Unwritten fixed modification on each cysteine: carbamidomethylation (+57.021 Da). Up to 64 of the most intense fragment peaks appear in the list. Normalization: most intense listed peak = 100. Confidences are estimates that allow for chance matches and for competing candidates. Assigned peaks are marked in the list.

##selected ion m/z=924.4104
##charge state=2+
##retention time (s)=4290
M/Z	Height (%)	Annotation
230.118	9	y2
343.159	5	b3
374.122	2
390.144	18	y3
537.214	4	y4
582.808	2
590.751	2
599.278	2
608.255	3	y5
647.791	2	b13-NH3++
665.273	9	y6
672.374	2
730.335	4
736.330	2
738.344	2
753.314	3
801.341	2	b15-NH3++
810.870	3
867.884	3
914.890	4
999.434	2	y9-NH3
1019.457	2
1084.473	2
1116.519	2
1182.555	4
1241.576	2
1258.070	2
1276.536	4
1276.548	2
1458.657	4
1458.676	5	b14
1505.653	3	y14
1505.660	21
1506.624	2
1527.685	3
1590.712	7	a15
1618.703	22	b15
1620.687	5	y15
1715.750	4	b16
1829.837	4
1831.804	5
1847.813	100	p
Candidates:
  NLDPSSMSHTLGAFCPN (prob. 0.99)
Molecular formula: C77H118N22O27S2
Calculated mass: 1846.7978 Da
Cleavages seen: 8 of 16
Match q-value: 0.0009
Residues whose order the peaks leave open: N1-L2, P4-L11

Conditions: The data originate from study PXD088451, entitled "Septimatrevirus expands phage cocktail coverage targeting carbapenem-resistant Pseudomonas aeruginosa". Protein cleavage by trypsin. What were the spectra measured on? timsTOF HT.